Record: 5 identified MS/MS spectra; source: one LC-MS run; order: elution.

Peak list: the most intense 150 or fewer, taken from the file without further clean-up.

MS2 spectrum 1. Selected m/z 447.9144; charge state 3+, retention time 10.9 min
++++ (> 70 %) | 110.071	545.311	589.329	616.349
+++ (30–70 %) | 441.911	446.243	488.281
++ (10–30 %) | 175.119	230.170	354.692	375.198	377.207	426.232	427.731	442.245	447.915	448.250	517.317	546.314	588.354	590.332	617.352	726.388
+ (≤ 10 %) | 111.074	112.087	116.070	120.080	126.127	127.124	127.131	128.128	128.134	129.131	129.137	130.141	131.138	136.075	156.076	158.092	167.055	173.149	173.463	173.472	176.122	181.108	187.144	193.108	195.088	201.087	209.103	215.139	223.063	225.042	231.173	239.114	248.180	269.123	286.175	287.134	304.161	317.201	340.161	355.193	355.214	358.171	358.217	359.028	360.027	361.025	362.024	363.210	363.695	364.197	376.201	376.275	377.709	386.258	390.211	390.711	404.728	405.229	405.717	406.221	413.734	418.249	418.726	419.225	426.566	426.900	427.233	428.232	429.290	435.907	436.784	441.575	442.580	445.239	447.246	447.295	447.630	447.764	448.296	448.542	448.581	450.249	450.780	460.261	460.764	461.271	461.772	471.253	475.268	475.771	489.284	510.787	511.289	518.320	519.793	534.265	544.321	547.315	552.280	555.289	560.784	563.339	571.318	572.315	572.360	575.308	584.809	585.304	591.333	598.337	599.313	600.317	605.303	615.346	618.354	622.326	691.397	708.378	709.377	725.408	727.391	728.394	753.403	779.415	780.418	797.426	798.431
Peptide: (tmt)-SEVAHTLAER, probability 99%
Precursor mass error: -2.8 ppm; Matched intensity: 83%; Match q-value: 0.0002
Peak labels: 110.071: immonium H | 111.074: immonium H 13C | 112.087: immonium R-17 | 126.127: reporter ion | 127.124: reporter ion | 127.131: reporter ion | 128.128: reporter ion | 128.134: reporter ion | 129.131: reporter ion | 129.137: reporter ion | 130.141: reporter ion | 131.138: reporter ion | 158.092: y1-17 | 175.119: y1 | 176.122: y1 13C | 181.108: internal AH-28 | 187.144: internal TL-28 | 201.087: internal AE | 209.103: internal AH | 215.139: internal TL | 230.170: whole tag | 231.173: whole tag 13C | 239.114: internal HT | 286.175: internal TLA | 287.134: y2-17 | 304.161: y2 | 317.201: b1 | 354.692: y6-18^2 | 355.193: y6-18^2 13C | 358.171: y3-17 | 363.695: y6^2 | 364.197: y6^2 13C | 375.198: y3 | 376.201: y3 13C | 377.207: b5^2 | 377.709: b5^2 13C | 390.211: y7-18^2 | 390.711: y7-18^2 13C | 418.249: a2 | 418.726: b6-18^2 | 419.225: b6-18^2 13C | 427.731: b6^2 | 428.232: b6^2 13C | 441.911: p-18^3 | 442.245: p-18^3 13C | 442.580: p-18^3 13C2 | 446.243: b2 | 447.246: b2 13C | 447.915: p^3 | 448.250: p^3 13C | 448.581: p^3 13C2 | 471.253: y4-17 | 475.268: b7-18^2 | 475.771: b7-18^2 13C | 488.281: y4 | 489.284: y4 13C | 510.787: b8-18^2 | 511.289: b8-18^2 13C | 517.317: a3 | 518.320: a3 13C | 519.793: b8^2 | 545.311: b3 | 546.314: b3 13C | 547.315: b3 13C2 | 571.318: y5-18 | 575.308: b9-18^2 | 588.354: a4 | 589.329: y5 | 590.332: y5 13C | 591.333: y5 13C2 | 598.337: b4-18 | 616.349: b4 | 617.352: b4 13C | 618.354: b4 13C2 | 708.378: y6-18 | 709.377: y6-18 13C | 725.408: a5 | 726.388: y6 | 727.391: y6 13C | 728.394: y6 13C2 | 753.403: b5 | 779.415: y7-18 | 780.418: y7-18 13C | 797.426: y7 | 798.431: y7 13C

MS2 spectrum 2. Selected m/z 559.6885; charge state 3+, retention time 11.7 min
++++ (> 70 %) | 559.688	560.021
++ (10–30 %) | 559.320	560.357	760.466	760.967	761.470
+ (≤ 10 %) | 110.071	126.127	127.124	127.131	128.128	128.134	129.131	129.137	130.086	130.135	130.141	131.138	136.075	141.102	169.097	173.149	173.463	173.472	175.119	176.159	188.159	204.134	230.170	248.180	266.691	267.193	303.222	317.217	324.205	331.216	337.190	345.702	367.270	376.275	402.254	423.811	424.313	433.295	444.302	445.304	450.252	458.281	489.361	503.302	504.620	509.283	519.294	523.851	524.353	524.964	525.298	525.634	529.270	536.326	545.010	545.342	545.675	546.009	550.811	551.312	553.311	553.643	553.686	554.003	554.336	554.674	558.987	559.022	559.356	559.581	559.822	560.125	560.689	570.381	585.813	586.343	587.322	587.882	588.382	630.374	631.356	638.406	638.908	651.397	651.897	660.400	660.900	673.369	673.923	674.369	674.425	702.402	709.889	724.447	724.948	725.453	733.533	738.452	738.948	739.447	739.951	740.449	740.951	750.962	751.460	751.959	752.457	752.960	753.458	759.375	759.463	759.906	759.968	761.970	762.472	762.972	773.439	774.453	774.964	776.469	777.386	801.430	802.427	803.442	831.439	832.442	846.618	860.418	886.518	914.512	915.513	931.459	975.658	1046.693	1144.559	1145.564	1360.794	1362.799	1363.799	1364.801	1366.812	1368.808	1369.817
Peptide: (tmt)-TATQAEIK(tmt)K(tmt), probability 99%
Precursor mass error: -0.3 ppm; Matched intensity: 58%; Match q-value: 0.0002
Peak labels: 126.127: reporter ion | 127.124: reporter ion | 127.131: reporter ion | 128.128: reporter ion | 128.134: reporter ion | 129.131: reporter ion | 129.137: reporter ion | 130.135: reporter ion | 130.141: reporter ion | 131.138: reporter ion | 230.170: whole tag | 303.222: a1 | 331.216: b1 | 367.270: y2^2 | 376.275: y1 | 402.254: b2 | 423.811: y3^2 | 424.313: y3^2 13C | 503.302: b3 | 523.851: y5^2 | 524.353: y5^2 13C | 553.686: p-18^3 | 559.688: p^3 | 560.021: p^3 13C | 560.357: p^3 13C2 | 560.689: p^3 13C3 | 587.882: y6^2 | 588.382: y6^2 13C | 631.356: b4 | 638.406: y7^2 | 638.908: y7^2 13C | 651.397: b8^2 | 651.897: b8^2 13C | 673.923: y8^2 | 674.425: y8^2 13C | 702.402: b5 | 733.533: y2 | 803.442: a6 | 831.439: b6 | 832.442: b6 13C | 846.618: y3 | 975.658: y4 | 1046.693: y5

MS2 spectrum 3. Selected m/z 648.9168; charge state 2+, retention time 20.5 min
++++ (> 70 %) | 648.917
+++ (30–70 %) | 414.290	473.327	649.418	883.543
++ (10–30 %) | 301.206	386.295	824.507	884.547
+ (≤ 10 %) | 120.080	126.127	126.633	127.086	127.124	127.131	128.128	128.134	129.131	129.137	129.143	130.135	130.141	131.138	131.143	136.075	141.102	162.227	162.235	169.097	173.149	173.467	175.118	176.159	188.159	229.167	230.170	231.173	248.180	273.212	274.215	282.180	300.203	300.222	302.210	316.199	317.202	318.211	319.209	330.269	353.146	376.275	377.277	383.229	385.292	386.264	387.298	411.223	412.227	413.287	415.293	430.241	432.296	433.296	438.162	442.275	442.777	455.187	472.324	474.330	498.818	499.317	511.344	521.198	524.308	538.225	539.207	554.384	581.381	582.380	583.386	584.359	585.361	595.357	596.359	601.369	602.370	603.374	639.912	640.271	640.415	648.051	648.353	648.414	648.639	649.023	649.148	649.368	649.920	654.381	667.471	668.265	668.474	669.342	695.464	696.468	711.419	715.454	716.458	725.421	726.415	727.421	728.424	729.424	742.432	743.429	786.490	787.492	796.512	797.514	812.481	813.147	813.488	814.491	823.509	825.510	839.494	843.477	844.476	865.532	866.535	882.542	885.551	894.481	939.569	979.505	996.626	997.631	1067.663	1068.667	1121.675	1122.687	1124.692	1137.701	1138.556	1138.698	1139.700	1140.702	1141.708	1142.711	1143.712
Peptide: (tmt)-AIPAIEPK(tmt), probability 99%
Precursor mass error: -2.2 ppm; Matched intensity: 73%; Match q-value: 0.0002
Peak labels: 126.127: reporter ion | 127.124: reporter ion | 127.131: reporter ion | 128.128: reporter ion | 128.134: reporter ion | 129.131: reporter ion | 129.137: reporter ion | 129.143: reporter ion | 130.135: reporter ion | 130.141: reporter ion | 131.138: reporter ion | 131.143: reporter ion | 141.102: internal PA-28 | 169.097: internal PA | 230.170: whole tag | 231.173: whole tag 13C | 273.212: a1 | 274.215: a1 13C | 282.180: internal IPA | 301.206: b1 | 302.210: b1 13C | 376.275: y1 | 377.277: y1 13C | 386.295: a2 | 387.298: a2 13C | 411.223: internal PAIE | 412.227: internal PAIE 13C | 414.290: b2 | 415.293: b2 13C | 442.275: y6^2 | 442.777: y6^2 13C | 473.327: y2 | 474.330: y2 13C | 498.818: y7^2 | 499.317: y7^2 13C | 511.344: b3 | 554.384: a4 | 582.380: b4 | 583.386: b4 13C | 584.359: y3-18 | 585.361: y3-18 13C | 602.370: y3 | 603.374: y3 13C | 639.912: p-18^2 | 640.415: p-18^2 13C | 648.917: p^2 | 667.471: a5 | 668.474: a5 13C | 695.464: b5 | 696.468: b5 13C | 715.454: y4 | 716.458: y4 13C | 786.490: y5 | 787.492: y5 13C | 796.512: a6 | 797.514: a6 13C | 824.507: b6 | 825.510: b6 13C | 865.532: y6-18 | 866.535: y6-18 13C | 883.543: y6 | 884.547: y6 13C | 885.551: y6 13C2 | 996.626: y7 | 997.631: y7 13C

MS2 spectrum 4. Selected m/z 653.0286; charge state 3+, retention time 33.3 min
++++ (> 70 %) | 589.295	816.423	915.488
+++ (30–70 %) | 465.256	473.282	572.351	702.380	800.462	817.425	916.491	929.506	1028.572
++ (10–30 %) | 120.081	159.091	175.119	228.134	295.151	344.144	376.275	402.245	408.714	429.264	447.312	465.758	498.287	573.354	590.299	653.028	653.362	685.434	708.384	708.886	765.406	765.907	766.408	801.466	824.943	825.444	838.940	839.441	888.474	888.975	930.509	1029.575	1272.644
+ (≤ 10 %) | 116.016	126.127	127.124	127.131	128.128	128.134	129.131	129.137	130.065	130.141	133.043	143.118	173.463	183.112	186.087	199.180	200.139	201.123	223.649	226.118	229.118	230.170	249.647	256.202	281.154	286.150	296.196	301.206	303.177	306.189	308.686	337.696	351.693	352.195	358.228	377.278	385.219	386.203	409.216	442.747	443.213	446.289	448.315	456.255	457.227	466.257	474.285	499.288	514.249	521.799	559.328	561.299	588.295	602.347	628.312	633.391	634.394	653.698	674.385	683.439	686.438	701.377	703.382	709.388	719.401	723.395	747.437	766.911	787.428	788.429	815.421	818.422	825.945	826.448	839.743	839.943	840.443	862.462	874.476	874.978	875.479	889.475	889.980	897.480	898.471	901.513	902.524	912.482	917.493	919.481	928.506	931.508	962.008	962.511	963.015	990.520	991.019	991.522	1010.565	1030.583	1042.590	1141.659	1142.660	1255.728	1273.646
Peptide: (tmt)-QAC(cam)INLLDDLVAVQR, probability 99%
Precursor mass error: -1.3 ppm; Matched intensity: 62%; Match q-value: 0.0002
Peak labels: 126.127: reporter ion | 127.124: reporter ion | 127.131: reporter ion | 128.128: reporter ion | 128.134: reporter ion | 129.131: reporter ion | 129.137: reporter ion | 130.141: reporter ion | 133.043: immonium C(cam) | 175.119: y1 | 200.139: internal IN-28 | 201.123: internal LD-28 | 228.134: internal IN | 229.118: internal LD | 230.170: whole tag | 286.150: y2-17 | 303.177: y2 | 344.144: internal LDD | 358.228: b1 | 385.219: y3-17 | 402.245: y3 | 429.264: b2 | 443.213: internal DDLV | 456.255: y4-17 | 457.227: internal LLDD | 473.282: y4 | 474.285: y4 13C | 561.299: a3 | 572.351: y5 | 573.354: y5 13C | 589.295: b3 | 590.299: b3 13C | 653.028: p^3 | 653.362: p^3 13C | 653.698: p^3 13C2 | 674.385: a4 | 685.434: y6 | 686.438: y6 13C | 702.380: b4 | 703.382: b4 13C | 788.429: a5 | 800.462: y7 | 801.466: y7 13C | 816.423: b5 | 817.425: b5 13C | 818.422: b5 13C2 | 897.480: y8-18 | 901.513: a6 | 902.524: a6 13C | 912.482: b6-17 | 915.488: y8 | 916.491: y8 13C | 917.493: y8 13C2 | 929.506: b6 | 930.509: b6 13C | 931.508: b6 13C2 | 1010.565: y9-18 | 1028.572: y9 | 1029.575: y9 13C | 1030.583: y9 13C2 | 1042.590: b7 | 1141.659: y10 | 1142.660: y10 13C | 1272.644: b9 | 1273.646: b9 13C

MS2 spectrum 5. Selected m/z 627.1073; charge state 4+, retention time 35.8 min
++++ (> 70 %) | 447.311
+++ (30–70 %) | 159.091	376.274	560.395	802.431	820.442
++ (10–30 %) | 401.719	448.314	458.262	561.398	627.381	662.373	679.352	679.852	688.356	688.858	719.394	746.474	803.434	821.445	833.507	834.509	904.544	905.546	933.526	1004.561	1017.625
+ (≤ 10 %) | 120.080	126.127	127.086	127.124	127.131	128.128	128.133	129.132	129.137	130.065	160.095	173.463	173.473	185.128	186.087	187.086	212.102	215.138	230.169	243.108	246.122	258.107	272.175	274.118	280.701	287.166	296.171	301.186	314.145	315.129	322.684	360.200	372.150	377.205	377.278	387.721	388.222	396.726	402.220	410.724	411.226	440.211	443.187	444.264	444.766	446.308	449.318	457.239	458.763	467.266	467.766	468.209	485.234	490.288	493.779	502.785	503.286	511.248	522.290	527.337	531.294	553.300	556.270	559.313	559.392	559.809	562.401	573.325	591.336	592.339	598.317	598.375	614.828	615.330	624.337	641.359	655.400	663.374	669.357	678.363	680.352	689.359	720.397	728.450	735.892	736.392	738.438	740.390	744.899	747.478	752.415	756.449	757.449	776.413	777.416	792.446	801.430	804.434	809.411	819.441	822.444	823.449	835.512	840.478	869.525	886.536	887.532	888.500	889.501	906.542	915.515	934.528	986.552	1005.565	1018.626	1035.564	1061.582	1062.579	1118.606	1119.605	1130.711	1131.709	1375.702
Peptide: (tmt)-M(ox)LTAGTLAGGQELLASWLAK(tmt), probability 99%
Precursor mass error: -3.1 ppm; Matched intensity: 71%; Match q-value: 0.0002
Peak labels: 126.127: reporter ion | 127.124: reporter ion | 127.131: reporter ion | 128.128: reporter ion | 128.133: reporter ion | 129.132: reporter ion | 129.137: reporter ion | 159.091: immonium W | 160.095: immonium W 13C | 185.128: internal LA | 186.087: internal GQ | 215.138: internal LT | 230.169: whole tag | 243.108: internal GGQ | 246.122: internal SW-28 | 258.107: internal QE | 274.118: internal SW | 280.701: y3^2 | 314.145: internal AGGQ | 315.129: internal GQE | 372.150: internal GGQE | 376.274: y1 | 377.205: b1 | 377.278: y1 13C | 444.264: y6-17^2 | 444.766: y6-17^2 13C | 447.311: y2 | 448.314: y2 13C | 449.318: y2 13C2 | 490.288: b2 | 527.337: b3-64 | 560.395: y3 | 561.398: y3 13C | 562.401: y3 13C2 | 573.325: b3-18 | 591.336: b3 | 592.339: b3 13C | 598.375: b4-64 | 655.400: b5-64 | 662.373: b4 | 663.374: b4 13C | 719.394: b5 | 720.397: b5 13C | 746.474: y4 | 747.478: y4 13C | 756.449: b6-64 | 757.449: b6-64 13C | 792.446: a6 | 802.431: b6-18 | 803.434: b6-18 13C | 804.434: b6-18 13C2 | 820.442: b6 | 821.445: b6 13C | 822.444: b6 13C2 | 823.449: b6 13C3 | 833.507: y5 | 834.509: y5 13C | 835.512: y5 13C2 | 869.525: b7-64 | 886.536: y6-18 | 887.532: y6-18 13C | 904.544: y6 | 905.546: y6 13C | 906.542: y6 13C2 | 915.515: b7-18 | 933.526: b7 | 934.528: b7 13C | 986.552: b8-18 | 1004.561: b8 | 1005.565: b8 13C | 1017.625: y7 | 1018.626: y7 13C | 1061.582: b9 | 1062.579: b9 13C | 1118.606: b10 | 1119.605: b10 13C | 1130.711: y8 | 1131.709: y8 13C | 1375.702: b12

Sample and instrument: Source organism: Thermochaetoides thermophila. The protease here was trypsin. For these measurements the instrument was Q Exactive Plus and fragmentation was done by HCD.